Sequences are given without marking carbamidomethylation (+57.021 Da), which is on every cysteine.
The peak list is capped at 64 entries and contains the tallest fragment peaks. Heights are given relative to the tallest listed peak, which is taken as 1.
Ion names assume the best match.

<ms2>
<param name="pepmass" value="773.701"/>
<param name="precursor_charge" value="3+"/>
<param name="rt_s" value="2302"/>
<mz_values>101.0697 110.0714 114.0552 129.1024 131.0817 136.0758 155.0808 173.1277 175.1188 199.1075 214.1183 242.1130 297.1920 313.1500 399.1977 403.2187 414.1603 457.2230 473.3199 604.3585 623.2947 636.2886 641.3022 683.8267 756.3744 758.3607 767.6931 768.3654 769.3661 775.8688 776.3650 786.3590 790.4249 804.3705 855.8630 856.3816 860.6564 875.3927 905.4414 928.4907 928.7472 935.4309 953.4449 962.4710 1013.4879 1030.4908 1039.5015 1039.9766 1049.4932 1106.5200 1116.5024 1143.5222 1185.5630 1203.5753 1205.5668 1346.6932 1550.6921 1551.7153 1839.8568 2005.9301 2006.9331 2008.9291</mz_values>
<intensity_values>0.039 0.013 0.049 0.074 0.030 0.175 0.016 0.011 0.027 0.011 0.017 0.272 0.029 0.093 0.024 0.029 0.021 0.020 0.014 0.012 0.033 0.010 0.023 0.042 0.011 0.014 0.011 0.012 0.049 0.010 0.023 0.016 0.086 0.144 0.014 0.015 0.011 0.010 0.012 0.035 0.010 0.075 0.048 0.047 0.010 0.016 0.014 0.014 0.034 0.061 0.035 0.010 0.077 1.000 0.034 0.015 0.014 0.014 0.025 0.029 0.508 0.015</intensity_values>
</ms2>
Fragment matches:
Q immonium 101.0697
b1+ 114.0552
Y immonium 136.0758
internal PG 155.0808
y1+ 175.1188
a2+ 214.1183
b2+ 242.1130
internal PAK 297.1920
b3+ 313.1500
internal PGSGD 414.1603
internal PAKC 457.2230
y4+ 473.3199
y5+ 604.3585
internal PAKCPS 641.3022
y13++ 683.8267
precursor-H2O+++ 767.6931
b7+ 769.3661
y15++ 775.8688
y7+ 790.4249
y8+ 905.4414
b9-H2O+ 935.4309
b9+ 953.4449
y9+ 962.4710
y20-H2O++ 1030.4908
y20++ 1039.5015
y10+ 1049.4932
y11+ 1106.5200
b10+ 1116.5024
y12-H2O+ 1185.5630
y12+ 1203.5753
y19+ 2006.9331
Proposed peptide: [Acetyl]-AQAPAKCPSYPGSGDGEMGKLR
Estimated probability: 99%
Other candidates: none in contention
Modified residues: acetylation on the N-terminus; Formula: C97H155N29O33S2; Share of listed intensity explained: 80%; Backbone bonds with an ion: 14 of 21; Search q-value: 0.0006; Source protein: GDP-mannose 4,6 dehydratase (Gmds, Q8K0C9); Neutral mass: 2318.081 Da; Residues the ladder does not order: P4-C7, P8-S9, G16-E17, G19-L21

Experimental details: This sample is of Mus musculus origin. Proteolysis was carried out with trypsin. Tandem mass spectra were obtained on Q Exactive.